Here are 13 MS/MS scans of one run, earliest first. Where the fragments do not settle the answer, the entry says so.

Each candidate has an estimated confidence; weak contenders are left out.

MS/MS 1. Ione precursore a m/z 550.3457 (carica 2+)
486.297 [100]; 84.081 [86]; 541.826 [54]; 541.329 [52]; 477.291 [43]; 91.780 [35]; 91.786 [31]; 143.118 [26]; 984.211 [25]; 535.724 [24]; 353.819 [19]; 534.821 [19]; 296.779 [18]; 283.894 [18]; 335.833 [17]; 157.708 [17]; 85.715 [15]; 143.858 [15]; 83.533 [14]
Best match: ATAVVVNIGKK (0.60)
Labelled peaks: 84.08 is K-17 immonium | 477.29 is b10^2+ | 541.33 is b6 | 541.83 is parent-17^2+

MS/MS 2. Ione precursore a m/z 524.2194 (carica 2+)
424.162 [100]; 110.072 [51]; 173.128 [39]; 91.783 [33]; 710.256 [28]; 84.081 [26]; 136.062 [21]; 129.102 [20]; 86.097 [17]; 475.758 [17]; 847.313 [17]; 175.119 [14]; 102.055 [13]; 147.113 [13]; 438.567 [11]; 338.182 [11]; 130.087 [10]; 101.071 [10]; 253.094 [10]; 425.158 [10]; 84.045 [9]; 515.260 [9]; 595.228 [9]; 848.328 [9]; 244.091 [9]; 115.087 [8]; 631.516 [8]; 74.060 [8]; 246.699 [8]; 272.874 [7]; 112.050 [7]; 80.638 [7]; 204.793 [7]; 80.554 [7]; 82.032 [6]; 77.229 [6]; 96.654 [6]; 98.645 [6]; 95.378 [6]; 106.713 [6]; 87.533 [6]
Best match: TVHDEC(+57.02)MR (0.95)
Order not fixed by the main ion series: T1-V2, E5-M7
Labelled peaks: 74.06 is a1 | 84.05 is E-18 immonium | 102.06 is E immonium | 110.07 is H immonium | 173.13 is a2 | 175.12 is y1 | 253.09 is int(HD) | 338.18 is b3 | 424.16 is y6^2+ | 595.23 is y4 | 710.26 is y5 | 847.31 is y6

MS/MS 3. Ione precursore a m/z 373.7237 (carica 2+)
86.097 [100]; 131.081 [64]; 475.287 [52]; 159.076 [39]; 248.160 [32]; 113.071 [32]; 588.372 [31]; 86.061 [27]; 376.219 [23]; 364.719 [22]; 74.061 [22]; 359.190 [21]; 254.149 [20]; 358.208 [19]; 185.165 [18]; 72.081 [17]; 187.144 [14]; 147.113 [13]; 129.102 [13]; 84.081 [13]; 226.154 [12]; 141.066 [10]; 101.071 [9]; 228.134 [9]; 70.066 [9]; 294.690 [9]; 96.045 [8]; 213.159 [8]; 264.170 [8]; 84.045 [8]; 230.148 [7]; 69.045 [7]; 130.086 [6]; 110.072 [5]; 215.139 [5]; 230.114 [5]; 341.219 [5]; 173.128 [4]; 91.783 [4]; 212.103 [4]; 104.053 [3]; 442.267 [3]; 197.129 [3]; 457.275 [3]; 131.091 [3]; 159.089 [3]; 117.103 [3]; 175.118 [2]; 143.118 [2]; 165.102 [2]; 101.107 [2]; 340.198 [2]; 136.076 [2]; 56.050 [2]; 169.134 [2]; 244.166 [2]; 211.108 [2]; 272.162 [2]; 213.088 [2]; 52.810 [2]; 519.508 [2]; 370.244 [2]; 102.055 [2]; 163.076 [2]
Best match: GTLVQTK (0.80)
Labelled peaks: 72.08 is V immonium | 74.06 is T immonium | 84.05 is Q-17 immonium | 84.08 is K-17 immonium | 86.10 is L/I immonium | 101.07 is Q immonium | 101.11 is K immonium | 129.10 is y1-18 | 130.09 is y1-17 | 131.08 is a2 | 141.07 is b2-18 | 147.11 is y1 | 159.08 is b2 | 185.17 is int(LV-28) | 187.14 is int(TL-28) | 197.13 is int(TL-18) | 212.10 is int(QT-18) | 213.16 is int(LV) | 215.14 is int(TL) | 228.13 is int(VQ) | 230.11 is int(QT) | 230.15 is y2-18 | 244.17 is a3 | 248.16 is y2 | 254.15 is b3-18 | 272.16 is b3 | 294.69 is y5^2+ | 341.22 is int(LVQ) | 358.21 is y3-18 | 359.19 is y3-17 | 364.72 is parent-18^2+ | 376.22 is y3 | 442.27 is int(TLVQ) | 457.28 is y4-18 | 475.29 is y4 | 588.37 is y5

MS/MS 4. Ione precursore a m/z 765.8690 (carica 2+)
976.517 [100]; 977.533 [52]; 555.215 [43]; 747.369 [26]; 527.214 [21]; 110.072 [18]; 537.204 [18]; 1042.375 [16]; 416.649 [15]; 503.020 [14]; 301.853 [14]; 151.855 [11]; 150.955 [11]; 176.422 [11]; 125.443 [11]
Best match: SFYERGVAVLC(+57.02)TE (0.40)
Labelled peaks: 527.21 is b4

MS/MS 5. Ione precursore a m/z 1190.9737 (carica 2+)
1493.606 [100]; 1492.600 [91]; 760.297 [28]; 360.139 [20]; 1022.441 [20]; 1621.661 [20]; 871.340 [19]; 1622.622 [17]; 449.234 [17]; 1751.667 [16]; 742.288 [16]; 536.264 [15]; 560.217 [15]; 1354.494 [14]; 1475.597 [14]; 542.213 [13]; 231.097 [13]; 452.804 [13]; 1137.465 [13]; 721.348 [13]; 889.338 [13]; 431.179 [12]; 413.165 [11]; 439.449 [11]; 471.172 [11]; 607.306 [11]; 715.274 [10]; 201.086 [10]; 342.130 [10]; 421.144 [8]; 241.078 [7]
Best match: AETEEAEEPEEDGEDNASGSASK (0.99)
Order not fixed by the main ion series: A1-E2, T3-E4, A6-E7, P9-E11, G13-D15, G19-K23
Labelled peaks: 201.09 is b2 | 231.10 is int(ET) | 342.13 is int(ETE-18) | 360.14 is int(ETE) | 413.17 is b4-18 | 431.18 is b4 | 449.23 is y5 | 471.17 is int(PEED) | 536.26 is y6 | 542.21 is b5-18 | 560.22 is b5 | 607.31 is y7 | 721.35 is y8 | 742.29 is b7-18 | 760.30 is b7 | 871.34 is b8-18 | 889.34 is b8 | 1022.44 is y11 | 1137.47 is y12 | 1492.60 is y15 | 1493.61 is y15 M+1 | 1621.66 is y16

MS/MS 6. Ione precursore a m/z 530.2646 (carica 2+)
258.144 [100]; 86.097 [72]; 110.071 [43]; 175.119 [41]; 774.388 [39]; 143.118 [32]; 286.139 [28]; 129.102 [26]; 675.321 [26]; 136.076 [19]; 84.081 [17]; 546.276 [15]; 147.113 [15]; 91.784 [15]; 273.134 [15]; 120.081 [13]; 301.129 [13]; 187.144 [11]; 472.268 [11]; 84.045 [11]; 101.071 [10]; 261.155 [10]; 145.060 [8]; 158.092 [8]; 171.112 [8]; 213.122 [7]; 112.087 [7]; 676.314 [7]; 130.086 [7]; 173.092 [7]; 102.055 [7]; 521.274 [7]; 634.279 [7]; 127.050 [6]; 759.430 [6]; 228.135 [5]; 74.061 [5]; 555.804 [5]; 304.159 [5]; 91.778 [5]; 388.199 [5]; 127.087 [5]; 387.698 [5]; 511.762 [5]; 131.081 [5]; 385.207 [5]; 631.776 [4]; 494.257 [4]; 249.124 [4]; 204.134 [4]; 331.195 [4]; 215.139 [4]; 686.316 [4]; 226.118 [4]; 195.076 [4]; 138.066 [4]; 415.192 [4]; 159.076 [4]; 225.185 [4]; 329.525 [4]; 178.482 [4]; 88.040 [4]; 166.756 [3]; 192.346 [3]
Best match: no confident match

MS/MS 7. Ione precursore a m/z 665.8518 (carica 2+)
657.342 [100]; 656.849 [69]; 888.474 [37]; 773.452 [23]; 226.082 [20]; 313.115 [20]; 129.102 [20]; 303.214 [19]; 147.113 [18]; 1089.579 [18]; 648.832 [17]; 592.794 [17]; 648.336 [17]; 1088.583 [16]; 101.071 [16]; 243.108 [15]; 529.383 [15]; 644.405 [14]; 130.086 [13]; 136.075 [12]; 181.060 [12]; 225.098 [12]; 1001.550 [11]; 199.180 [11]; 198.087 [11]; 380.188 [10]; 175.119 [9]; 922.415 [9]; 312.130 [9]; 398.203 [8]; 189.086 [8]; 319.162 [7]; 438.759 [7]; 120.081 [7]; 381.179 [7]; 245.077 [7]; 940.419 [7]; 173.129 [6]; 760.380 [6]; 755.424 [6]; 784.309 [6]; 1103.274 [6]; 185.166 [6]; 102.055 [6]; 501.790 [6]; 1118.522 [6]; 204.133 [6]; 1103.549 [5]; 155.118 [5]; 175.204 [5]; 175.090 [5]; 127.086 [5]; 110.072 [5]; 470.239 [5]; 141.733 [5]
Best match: QNSLDEDLIRK (0.99)
Order not fixed by the main ion series: Q1-N2
Labelled peaks: 101.07 is a1 | 102.06 is E immonium | 129.10 is y1-18 | 130.09 is y1-17 | 147.11 is y1 | 225.10 is b2-18 | 226.08 is b2-17 | 243.11 is b2 | 245.08 is int(DE) | 303.21 is y2 | 312.13 is b3-18 | 313.12 is b3-17 | 529.38 is y4 | 592.79 is b10^2+ | 644.41 is y5 | 656.85 is parent-18^2+ | 657.34 is parent-17^2+ | 773.45 is y6 | 784.31 is b7-18 | 888.47 is y7 | 1001.55 is y8 | 1088.58 is y9 | 1089.58 is y9 M+1

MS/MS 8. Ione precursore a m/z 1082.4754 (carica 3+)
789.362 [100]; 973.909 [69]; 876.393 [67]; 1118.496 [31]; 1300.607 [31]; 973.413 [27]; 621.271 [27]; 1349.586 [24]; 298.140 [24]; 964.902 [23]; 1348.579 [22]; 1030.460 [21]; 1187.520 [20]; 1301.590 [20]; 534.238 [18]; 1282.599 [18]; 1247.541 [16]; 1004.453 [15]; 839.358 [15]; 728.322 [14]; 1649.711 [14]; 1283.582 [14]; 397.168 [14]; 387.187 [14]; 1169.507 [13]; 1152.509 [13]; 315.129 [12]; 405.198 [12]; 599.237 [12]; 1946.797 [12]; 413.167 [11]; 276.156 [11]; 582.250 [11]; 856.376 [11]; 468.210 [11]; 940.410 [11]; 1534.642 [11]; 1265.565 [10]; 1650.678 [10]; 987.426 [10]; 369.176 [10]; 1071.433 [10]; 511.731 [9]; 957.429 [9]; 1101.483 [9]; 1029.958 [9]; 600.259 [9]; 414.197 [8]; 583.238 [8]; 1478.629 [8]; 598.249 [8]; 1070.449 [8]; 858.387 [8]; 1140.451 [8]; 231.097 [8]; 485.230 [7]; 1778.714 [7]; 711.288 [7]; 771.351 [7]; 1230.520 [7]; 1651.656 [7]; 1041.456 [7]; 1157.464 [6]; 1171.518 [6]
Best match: QADVADQQTTELPAENGETENQSPASEEEK (0.99)
Order not fixed by the main ion series: Q1-D3, T10-E11, P13-N16, G17-E18, P24-A25, E29-K30
Labelled peaks: 231.10 is int(TE) | 276.16 is y2 | 298.14 is int(PAE) | 315.13 is b3 | 387.19 is y3-18 | 397.17 is b4-17 | 405.20 is y3 | 414.20 is b4 | 468.21 is b5-17 | 485.23 is b5 | 534.24 is y4 | 582.25 is b6-18 | 583.24 is b6-17 | 598.25 is int(PAENGE) | 600.26 is b6 | 621.27 is y5 | 711.29 is b7-17 | 728.32 is b7 | 771.35 is y7-18 | 789.36 is y7 | 839.36 is b8-17 | 856.38 is b8 | 858.39 is y8-18 | 876.39 is y8 | 940.41 is b9-17 | 957.43 is b9 | 964.90 is y18-17^2+ | 973.41 is y18^2+ | 987.43 is y9-17 | 1004.45 is y9 | 1029.96 is y19^2+ | 1041.46 is b10-17 | 1101.48 is y10-17 | 1118.50 is y10 | 1169.51 is b11-18 | 1187.52 is b11 | 1230.52 is y11-17 | 1247.54 is y11 | 1282.60 is b12-18 | 1283.58 is b12-17 | 1300.61 is b12 | 1348.58 is y12 | 1349.59 is y12 M+1 | 1534.64 is y14

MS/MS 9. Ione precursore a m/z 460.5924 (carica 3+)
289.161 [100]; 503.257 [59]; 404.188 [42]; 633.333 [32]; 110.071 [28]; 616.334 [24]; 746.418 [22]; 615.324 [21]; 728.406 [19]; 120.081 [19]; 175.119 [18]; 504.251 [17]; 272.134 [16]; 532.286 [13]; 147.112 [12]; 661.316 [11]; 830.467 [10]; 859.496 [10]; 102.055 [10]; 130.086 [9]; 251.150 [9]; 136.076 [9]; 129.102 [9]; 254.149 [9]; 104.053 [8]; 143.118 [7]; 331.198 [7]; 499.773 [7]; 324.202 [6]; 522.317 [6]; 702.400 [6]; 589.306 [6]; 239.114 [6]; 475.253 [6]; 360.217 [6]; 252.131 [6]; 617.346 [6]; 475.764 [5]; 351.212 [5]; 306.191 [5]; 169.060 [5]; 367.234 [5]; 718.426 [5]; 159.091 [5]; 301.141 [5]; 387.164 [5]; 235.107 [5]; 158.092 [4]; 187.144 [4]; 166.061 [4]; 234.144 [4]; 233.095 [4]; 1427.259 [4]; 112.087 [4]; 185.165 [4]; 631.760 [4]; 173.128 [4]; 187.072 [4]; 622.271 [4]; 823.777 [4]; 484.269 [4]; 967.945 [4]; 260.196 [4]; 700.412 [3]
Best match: EGIIHTLIVDNR (0.99)
Order not fixed by the main ion series: E1-G2, T6-L7
Labelled peaks: 102.06 is a1 | 110.07 is H immonium | 112.09 is R-17 immonium | 158.09 is y1-17 | 169.06 is b2-18 | 175.12 is y1 | 187.07 is b2 | 239.11 is int(HT) | 251.15 is int(IH) | 252.13 is y4^2+ | 272.13 is y2-17 | 289.16 is y2 | 387.16 is y3-17 | 404.19 is y3 | 484.27 is y8^2+ | 503.26 is y4 | 532.29 is b5-18 | 616.33 is y5 | 617.35 is y11-17^2+ | 633.33 is b6-18 | 746.42 is b7-18 | 830.47 is y7 | 859.50 is b8-18

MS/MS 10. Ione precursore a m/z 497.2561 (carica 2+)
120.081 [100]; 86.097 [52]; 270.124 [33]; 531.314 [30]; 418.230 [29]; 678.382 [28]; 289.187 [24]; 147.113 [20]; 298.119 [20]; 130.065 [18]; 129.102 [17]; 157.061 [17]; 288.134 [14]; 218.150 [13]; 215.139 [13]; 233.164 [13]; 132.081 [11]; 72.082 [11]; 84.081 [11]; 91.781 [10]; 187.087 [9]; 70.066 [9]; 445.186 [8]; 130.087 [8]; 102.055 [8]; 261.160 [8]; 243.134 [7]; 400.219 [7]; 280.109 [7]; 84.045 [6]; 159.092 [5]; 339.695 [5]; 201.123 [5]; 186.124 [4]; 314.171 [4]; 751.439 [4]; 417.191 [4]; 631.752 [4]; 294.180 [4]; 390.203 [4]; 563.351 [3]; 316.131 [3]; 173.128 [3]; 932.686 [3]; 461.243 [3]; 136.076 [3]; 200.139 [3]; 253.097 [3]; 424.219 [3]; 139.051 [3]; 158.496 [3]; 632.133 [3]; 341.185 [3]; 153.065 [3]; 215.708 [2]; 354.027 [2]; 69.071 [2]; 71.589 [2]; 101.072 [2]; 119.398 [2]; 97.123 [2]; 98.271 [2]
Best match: EWFLEAAK (0.99)
Order not fixed by the main ion series: E1-W2
Labelled peaks: 84.05 is E-18 immonium | 84.08 is K-17 immonium | 86.10 is L/I immonium | 102.06 is a1 | 120.08 is F immonium | 129.10 is y1-18 | 130.09 is y1-17 | 147.11 is y1 | 159.09 is W immonium | 200.14 is y2-18 | 201.12 is y2-17 | 215.14 is int(LE-28) | 218.15 is y2 | 233.16 is int(FL-28) | 243.13 is int(LE) | 261.16 is int(FL) | 288.13 is a2 | 289.19 is y3 | 298.12 is b2-18 | 314.17 is int(LEA) | 316.13 is b2 | 339.70 is y6^2+ | 390.20 is int(FLE) | 400.22 is y4-18 | 418.23 is y4 | 424.22 is y7-17^2+ | 445.19 is b3-18 | 461.24 is int(FLEA) | 531.31 is y5 | 678.38 is y6

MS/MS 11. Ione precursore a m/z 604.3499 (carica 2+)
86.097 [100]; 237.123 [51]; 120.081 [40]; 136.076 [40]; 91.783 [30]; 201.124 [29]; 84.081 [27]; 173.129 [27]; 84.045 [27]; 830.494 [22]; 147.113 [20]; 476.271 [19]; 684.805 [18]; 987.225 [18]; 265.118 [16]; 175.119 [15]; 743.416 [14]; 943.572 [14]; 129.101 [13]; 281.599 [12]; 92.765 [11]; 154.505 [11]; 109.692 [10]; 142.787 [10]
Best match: TYIQLLISEK (0.90)
Order not fixed by the main ion series: T1-Y2, Q4-L6, I7-E9
Labelled peaks: 84.05 is E-18 immonium | 84.08 is K-17 immonium | 86.10 is L/I immonium | 129.10 is y1-18 | 136.08 is Y immonium | 147.11 is y1 | 173.13 is int(IS-28) | 201.12 is int(IS) | 237.12 is a2 | 265.12 is b2 | 476.27 is y4 | 830.49 is y7 | 943.57 is y8

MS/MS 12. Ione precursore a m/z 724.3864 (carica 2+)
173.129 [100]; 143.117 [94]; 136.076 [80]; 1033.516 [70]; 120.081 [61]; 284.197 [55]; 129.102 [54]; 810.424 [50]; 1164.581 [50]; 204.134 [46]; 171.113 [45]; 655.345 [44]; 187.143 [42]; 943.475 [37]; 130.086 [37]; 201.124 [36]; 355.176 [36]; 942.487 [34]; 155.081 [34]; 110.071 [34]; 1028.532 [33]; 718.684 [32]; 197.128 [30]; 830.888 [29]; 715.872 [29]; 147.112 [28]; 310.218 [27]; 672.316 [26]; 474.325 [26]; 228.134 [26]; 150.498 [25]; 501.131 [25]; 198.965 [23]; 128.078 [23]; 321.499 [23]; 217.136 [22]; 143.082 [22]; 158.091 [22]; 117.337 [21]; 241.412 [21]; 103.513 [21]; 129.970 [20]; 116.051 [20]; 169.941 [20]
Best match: GLLMDC(+57.02)NAVLTLK (0.90)
Order not fixed by the main ion series: G1-L2, D5-V9, L10-L12
Labelled peaks: 129.10 is y1-18 | 130.09 is y1-17 | 143.12 is a2 | 147.11 is y1 | 171.11 is b2 | 284.20 is b3 | 474.33 is y4 | 715.87 is parent-17^2+ | 1033.52 is y9 | 1164.58 is y10

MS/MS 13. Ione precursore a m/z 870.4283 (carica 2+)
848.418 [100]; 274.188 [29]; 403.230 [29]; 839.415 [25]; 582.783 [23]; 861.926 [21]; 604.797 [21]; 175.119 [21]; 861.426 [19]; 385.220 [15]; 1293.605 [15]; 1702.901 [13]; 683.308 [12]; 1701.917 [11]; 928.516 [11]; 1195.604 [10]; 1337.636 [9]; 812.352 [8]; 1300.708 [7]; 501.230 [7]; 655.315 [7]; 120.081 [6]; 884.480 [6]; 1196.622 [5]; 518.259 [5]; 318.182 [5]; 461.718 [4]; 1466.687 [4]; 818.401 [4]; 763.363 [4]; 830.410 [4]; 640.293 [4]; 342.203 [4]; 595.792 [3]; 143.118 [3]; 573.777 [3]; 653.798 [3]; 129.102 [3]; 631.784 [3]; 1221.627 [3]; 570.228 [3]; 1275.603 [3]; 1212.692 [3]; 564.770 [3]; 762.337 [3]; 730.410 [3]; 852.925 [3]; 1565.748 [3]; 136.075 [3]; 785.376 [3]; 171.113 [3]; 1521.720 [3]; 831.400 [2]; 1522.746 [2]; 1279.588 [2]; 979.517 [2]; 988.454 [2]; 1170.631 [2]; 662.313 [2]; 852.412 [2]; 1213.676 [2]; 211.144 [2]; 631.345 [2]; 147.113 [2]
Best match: VPERWPC(+57.02)SPEVEVR (0.90)
Order not fixed by the main ion series: V1-P9, E10-V11
Labelled peaks: 175.12 is y1 | 274.19 is y2 | 385.22 is y3-18 | 403.23 is y3 | 631.35 is y5 | 763.36 is y12-18^2+ | 861.43 is parent-18^2+ | 861.93 is parent-17^2+ | 1337.64 is b11 | 1466.69 is b12 | 1565.75 is b13

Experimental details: Sample organism: Mus musculus. Sample conditions: material: retina; genotype: wild type; health: healthy; time: postnatal day 38; setting: dark rearing to postnatal day 28, then cyclic light rearing for 9 days; sex: female. The protease used was trypsin. Instrument: Q Exactive; fragmentation: HCD.